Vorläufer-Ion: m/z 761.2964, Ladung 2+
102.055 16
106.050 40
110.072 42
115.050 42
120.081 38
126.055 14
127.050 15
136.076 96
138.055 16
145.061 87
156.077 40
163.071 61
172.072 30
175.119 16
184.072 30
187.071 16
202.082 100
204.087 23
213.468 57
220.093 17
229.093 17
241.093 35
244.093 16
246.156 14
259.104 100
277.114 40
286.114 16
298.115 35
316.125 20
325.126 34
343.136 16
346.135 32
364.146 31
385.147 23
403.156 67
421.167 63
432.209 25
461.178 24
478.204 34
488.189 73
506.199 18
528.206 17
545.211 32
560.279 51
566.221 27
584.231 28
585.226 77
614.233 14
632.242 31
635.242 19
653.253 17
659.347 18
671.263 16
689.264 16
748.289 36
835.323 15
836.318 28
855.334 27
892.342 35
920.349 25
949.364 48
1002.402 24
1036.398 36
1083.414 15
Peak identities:
106.050 y1
115.050 b2
136.076 imm Y
145.061 y2-H2O
163.071 y2
172.072 b3
202.082 y3-H2O
220.093 y3
229.093 b4
259.104 y4-H2O
277.114 y4
286.114 b5
325.126 b6-H2O
343.136 b6
346.135 y5-H2O
364.146 y5
403.156 y6-H2O
421.167 y6
478.204 a7
488.189 b7-H2O
506.199 b7
545.211 b8-H2O
566.221 y7-H2O
584.231 y7
632.242 b9-H2O
653.253 y8-H2O
671.263 y8
689.264 b10-H2O
920.349 b13-H2O
1083.414 b14-H2O
Rank 1: GGGGGGYGSGGSSYGSGGGS
Conf.: 99%
Formula: C59H84N20O28; Monoisotopic mass: 1520.5764 Da; Precursor mass error: +1.2 ppm; Explained intensity: 56%; Cleavages seen: 14 of 19; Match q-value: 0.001; Protein match: Keratin, type II cytoskeletal 1 (KRT1, P04264); Position in protein: 519-538; Cleavage: one end was not made by the enzyme; Order not fixed by the main ion series: G8-S12

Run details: Sampled organism(s): Nicotiana benthamiana. enzyme=trypsin. These are deconvoluted peaks, so an ion of higher charge, the precursor included, can appear at its 1+ m/z.